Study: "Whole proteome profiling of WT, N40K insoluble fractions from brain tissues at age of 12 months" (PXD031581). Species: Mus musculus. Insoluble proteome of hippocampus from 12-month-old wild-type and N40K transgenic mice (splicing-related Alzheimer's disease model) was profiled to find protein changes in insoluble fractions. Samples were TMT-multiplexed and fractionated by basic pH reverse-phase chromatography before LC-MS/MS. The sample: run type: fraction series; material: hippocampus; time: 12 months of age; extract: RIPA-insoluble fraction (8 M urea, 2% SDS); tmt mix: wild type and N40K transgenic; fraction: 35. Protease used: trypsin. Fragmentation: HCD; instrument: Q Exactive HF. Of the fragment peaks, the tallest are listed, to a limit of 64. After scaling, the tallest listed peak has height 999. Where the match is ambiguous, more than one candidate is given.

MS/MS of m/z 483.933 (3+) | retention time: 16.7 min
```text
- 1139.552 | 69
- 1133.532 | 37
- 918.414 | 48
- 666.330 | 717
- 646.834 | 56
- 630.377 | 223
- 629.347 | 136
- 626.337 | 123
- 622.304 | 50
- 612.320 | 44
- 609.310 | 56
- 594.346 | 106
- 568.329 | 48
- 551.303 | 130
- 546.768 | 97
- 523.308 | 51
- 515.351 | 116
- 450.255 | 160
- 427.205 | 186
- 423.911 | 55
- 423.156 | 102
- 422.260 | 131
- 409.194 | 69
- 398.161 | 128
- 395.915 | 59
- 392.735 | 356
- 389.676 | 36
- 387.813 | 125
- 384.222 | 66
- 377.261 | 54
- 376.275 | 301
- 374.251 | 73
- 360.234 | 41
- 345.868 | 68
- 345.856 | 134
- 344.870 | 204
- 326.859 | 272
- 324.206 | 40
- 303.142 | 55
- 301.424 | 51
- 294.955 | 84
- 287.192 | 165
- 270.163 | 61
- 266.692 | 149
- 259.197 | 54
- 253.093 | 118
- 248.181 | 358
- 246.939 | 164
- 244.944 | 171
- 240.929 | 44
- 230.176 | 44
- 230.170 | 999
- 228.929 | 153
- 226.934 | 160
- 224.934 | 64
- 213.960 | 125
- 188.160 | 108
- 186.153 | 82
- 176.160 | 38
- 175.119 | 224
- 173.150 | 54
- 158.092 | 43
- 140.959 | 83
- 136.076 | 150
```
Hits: {"[TMT6plex]-GYTDHDRK[TMT6plex]": "confident, 99%"}
PTMs: a TMT 6/10/11-plex tag on the N-terminus and a TMT 6/10/11-plex tag on K8; Chemical formula: C57[13C]8H102N16[15N]2O19; Calculated monoisotopic mass: 1448.7778 Da; Matched intensity: 46%; Observed mass: 1448.777 Da; Stretches of unproven order: none
Peak labels:
```text
- 1139.552 | 69 = ?
- 1133.532 | 37 = ?
- 918.414 | 48 = b6
- 666.330 | 717 = b4
- 646.834 | 56 = ?
- 630.377 | 223 = y3-17
- 629.347 | 136 = ?
- 626.337 | 123 = ?
- 622.304 | 50 = ?
- 612.320 | 44 = ?
- 609.310 | 56 = ?
- 594.346 | 106 = ?
- 568.329 | 48 = ?
- 551.303 | 130 = b3
- 546.768 | 97 = ?
- 523.308 | 51 = a3
- 515.351 | 116 = y2-17
- 450.255 | 160 = b2
- 427.205 | 186 = ?
- 423.911 | 55 = ?
- 423.156 | 102 = ?
- 422.260 | 131 = a2
- 409.194 | 69 = internal-HDR
- 398.161 | 128 = ?
- 395.915 | 59 = ?
- 392.735 | 356 = y4^2
- 389.676 | 36 = ?
- 387.813 | 125 = ?
- 384.222 | 66 = y4-17^2
- 377.261 | 54 = ?
- 376.275 | 301 = y1
- 374.251 | 73 = ?
- 360.234 | 41 = ?
- 345.868 | 68 = ?
- 345.856 | 134 = ?
- 344.870 | 204 = ?
- 326.859 | 272 = ?
- 324.206 | 40 = y3^2
- 303.142 | 55 = ?
- 301.424 | 51 = ?
- 294.955 | 84 = ?
- 287.192 | 165 = b1
- 270.163 | 61 = ?
- 266.692 | 149 = y2^2
- 259.197 | 54 = a1
- 253.093 | 118 = ?
- 248.181 | 358 = ?
- 246.939 | 164 = ?
- 244.944 | 171 = ?
- 240.929 | 44 = ?
- 230.176 | 44 = ?
- 230.170 | 999 = whole tag
- 228.929 | 153 = ?
- 226.934 | 160 = ?
- 224.934 | 64 = ?
- 213.960 | 125 = ?
- 188.160 | 108 = ?
- 186.153 | 82 = ?
- 176.160 | 38 = ?
- 175.119 | 224 = ?
- 173.150 | 54 = ?
- 158.092 | 43 = ?
- 140.959 | 83 = ?
- 136.076 | 150 = imm(Y)
```